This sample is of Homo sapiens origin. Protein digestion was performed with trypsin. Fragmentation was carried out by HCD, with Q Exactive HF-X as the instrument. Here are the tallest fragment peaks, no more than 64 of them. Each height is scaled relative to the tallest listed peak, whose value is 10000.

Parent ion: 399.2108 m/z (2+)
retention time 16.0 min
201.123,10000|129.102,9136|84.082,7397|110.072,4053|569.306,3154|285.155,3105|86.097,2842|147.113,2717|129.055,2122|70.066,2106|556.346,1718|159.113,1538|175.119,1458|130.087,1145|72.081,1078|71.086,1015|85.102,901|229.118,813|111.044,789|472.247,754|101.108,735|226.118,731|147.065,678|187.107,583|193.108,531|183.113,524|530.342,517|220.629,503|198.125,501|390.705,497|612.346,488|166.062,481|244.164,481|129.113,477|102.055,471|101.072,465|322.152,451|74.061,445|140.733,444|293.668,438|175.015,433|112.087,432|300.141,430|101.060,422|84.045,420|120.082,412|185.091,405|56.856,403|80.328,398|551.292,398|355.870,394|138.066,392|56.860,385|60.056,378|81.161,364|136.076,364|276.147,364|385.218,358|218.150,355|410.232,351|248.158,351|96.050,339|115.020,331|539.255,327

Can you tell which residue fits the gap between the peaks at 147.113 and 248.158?
The residue matching the gap of 101.045 is threonine (T), residue mass 101.048.

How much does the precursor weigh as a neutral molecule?
Result 796.407 Da; calc: (m/z − 1.00728) × 2.

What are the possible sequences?
DLPSHTK
Probability correct: 0.98

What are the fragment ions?
147.113 -> y1; 248.158 -> y2; 385.218 -> y3; 472.247 -> y4; 569.306 -> y5; 285.155 -> y5^2; 229.118 -> b2; 129.102 -> y1-H2O; 130.087 -> y1-NH3; 551.292 -> y5-H2O; 276.147 -> y5-H2O^2; 201.123 -> a2; 390.705 -> precursor-NH3^2; 185.091 -> internal-PS; 322.152 -> internal-PSH; 70.066 -> imm. P; 74.061 -> imm. T; 84.082 -> imm. K-NH3; 86.097 -> imm. L/I; 101.108 -> imm. K; 110.072 -> imm. H

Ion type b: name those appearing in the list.
b2.

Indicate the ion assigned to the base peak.
Identity of m/z 201.123: a2 - the first 2 residues (DL), charge 1+, minus CO.

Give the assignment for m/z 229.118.
The peak at m/z 229.118 belongs to b2, i.e. the first 2 residues (DL), charge 1+.